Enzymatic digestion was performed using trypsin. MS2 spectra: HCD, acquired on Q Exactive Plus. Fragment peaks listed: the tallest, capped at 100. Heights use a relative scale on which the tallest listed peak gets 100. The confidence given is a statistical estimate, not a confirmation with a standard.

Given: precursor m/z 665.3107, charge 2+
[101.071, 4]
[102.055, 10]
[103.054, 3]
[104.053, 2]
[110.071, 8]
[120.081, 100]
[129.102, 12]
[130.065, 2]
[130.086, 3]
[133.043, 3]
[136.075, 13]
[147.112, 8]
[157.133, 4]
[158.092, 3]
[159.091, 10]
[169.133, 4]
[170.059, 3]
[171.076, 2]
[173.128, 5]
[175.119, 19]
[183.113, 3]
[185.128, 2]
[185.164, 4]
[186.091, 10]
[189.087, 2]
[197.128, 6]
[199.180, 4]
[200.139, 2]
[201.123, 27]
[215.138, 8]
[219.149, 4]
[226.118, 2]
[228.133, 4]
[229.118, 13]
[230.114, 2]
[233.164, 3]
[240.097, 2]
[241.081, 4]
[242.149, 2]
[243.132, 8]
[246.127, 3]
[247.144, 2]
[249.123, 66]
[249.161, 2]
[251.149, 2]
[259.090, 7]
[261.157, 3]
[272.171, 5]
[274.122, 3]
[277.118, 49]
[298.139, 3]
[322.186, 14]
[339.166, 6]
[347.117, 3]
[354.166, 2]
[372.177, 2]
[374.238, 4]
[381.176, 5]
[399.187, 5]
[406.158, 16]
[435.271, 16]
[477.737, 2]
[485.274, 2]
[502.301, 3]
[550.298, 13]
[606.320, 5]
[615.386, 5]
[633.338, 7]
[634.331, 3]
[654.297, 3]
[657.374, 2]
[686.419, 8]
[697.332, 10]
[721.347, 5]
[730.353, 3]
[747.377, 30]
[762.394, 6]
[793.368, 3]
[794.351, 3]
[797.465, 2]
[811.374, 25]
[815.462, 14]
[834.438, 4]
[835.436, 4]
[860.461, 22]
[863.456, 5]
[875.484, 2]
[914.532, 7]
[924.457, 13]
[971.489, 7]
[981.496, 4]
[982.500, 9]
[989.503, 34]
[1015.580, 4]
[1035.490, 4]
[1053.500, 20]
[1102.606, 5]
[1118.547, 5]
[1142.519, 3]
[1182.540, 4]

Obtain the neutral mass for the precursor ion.
The m/z less the proton mass (1.00728), all multiplied by 2, is 1328.607 Da.

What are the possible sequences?
FEELNM(ox)DLFR
Certainty: 99%

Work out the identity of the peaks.
175.119 y1, 322.186 y2, 435.271 y3, 550.298 y4, 697.332 y5, 811.374 y6, 924.457 y7, 1053.500 y8, 1182.540 y9, 277.118 b2, 406.158 b3, 158.092 y1-NH3, 633.338 y5-CH4SO, 747.377 y6-CH4SO, 793.368 y6-H2O, 794.351 y6-NH3, 860.461 y7-CH4SO, 989.503 y8-CH4SO, 1035.490 y8-H2O, 1118.547 y9-CH4SO, 249.123 a2, 200.139 LN-CO internal, 215.138 EL-CO internal, 228.133 LN internal, 233.164 LF-CO internal, 241.081 EE-H2O internal, 243.132 EL internal, 259.090 EE internal, 261.157 LF internal, 354.166 EEL-H2O internal, 372.177 EEL internal, 102.055 E immonium, 104.053 M immonium, 120.081 F immonium
Further peaks fit a co-eluting peptide: DLSTVEALQNLK [z=2] - 147.112 y1, 229.118 b2, 374.238 y3, 502.301 y4, 686.419 y6, 815.462 y7, 914.532 y8, 1015.580 y9, 1102.606 y10